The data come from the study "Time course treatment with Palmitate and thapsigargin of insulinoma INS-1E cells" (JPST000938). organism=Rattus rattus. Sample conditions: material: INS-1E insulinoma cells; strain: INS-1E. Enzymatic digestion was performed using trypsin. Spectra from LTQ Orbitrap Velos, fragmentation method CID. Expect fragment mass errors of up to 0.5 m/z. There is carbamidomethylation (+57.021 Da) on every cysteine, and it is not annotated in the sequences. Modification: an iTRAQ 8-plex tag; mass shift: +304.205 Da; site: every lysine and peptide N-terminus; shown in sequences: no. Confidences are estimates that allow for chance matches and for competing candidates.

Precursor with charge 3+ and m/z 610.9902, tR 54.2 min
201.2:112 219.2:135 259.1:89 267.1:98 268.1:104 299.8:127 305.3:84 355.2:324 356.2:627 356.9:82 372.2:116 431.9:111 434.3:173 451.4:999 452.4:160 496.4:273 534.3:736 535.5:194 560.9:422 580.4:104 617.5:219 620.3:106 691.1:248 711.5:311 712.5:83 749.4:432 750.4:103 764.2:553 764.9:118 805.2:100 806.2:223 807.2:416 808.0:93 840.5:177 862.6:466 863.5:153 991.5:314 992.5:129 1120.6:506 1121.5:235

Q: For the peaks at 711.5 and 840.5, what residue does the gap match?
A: Gap 129.0: glutamate (E), residue mass 129.0.

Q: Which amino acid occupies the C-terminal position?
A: K (lysine).

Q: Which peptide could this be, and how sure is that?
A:
1. EGEELEELM[Oxidation]K: confident, 99%

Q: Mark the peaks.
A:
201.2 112 ?
219.2 135 ?
259.1 89 ?
267.1 98 ?
268.1 104 ?
299.8 127 y2(2+)
305.3 84 ?
355.2 324 ?
356.2 627 y3(2+)
356.9 82 ?
372.2 116 ?
431.9 111 b5(2+)
434.3 173 b1
451.4 999 y1
452.4 160 y1 isotope
496.4 273 b6(2+)
534.3 736 ?
535.5 194 ?
560.9 422 b7(2+)
580.4 104 y2-H2O
617.5 219 b8(2+)
620.3 106 b3
691.1 248 b9(2+)
711.5 311 y3
712.5 83 y3 isotope
749.4 432 b4
750.4 103 b4 isotope
764.2 553 ?
764.9 118 ?
805.2 100 ?
806.2 223 ?
807.2 416 ?
808.0 93 ?
840.5 177 y4
862.6 466 b5
863.5 153 b5 isotope
991.5 314 b6
992.5 129 b6 isotope
1120.6 506 b7
1121.5 235 b7 isotope

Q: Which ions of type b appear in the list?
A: b1, b3, b4, b5, b6, b7, b8 and b9.

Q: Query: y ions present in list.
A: y1, y2, y3 and y4.

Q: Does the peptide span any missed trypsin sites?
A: Missed cleavages: none.

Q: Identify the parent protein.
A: Plastin 1 (Pls1, A0A0G2QC04, Rattus norvegicus), residues 256 to 265.